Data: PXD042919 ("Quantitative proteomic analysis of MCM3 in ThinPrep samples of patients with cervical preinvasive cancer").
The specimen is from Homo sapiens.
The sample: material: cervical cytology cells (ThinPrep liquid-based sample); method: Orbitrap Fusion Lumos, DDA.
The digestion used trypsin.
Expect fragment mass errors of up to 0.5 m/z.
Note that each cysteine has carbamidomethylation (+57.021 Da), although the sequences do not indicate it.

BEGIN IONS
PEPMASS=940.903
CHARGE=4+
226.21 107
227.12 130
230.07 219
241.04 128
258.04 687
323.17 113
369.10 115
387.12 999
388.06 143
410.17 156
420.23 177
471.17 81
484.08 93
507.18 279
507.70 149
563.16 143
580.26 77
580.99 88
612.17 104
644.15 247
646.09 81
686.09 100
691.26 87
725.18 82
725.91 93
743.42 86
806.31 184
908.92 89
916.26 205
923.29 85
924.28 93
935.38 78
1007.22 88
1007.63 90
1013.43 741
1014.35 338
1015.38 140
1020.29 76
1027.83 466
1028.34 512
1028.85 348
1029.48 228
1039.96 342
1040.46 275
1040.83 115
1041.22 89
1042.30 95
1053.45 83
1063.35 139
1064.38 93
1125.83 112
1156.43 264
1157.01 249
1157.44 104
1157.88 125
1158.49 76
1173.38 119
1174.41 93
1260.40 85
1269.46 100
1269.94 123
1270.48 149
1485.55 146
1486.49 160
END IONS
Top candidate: CPEPCPPPKCPEPCPPSKCPQSCPPQQCQQK (near certain)
Modified residues: only the fixed ones; Elemental formula: C154H242N46O50S7; Cleavages seen: 18 of 30; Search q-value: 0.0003; Stretches of unproven order: C1-P2, P11-E12, P13-C14, P15-C19, P20-Q21, C28-K31
Fragment assignments:
563.16 → y(4)+
691.26 → y(5)+
410.17 → y(6)++
916.26 → y(7)+
1013.43 → y(8)+
507.18 → y(8)++
1173.38 → y(9)+
1260.40 → y(10)+
1485.55 → y(12)+
743.42 → y(12)++
1028.34 → y(17)++
1269.94 → y(21)++
1007.63 → y(25)+++
1039.96 → y(26)+++
258.04 → b(2)+
387.12 → b(3)+
484.08 → b(4)+
644.15 → b(5)+
935.38 → b(8)+
1063.35 → b(9)+
612.17 → b(10)++
725.18 → b(12)++
369.10 → b(3)-H2O+
230.07 → a(2)+
1156.43 → y(19)++ or y(9)-NH3+
388.06 → b(3)+ M+1
1014.35 → y(8)+ M+1
1064.38 → b(9)+ M+1
1174.41 → y(9)+ M+1
1486.49 → y(12)+ M+1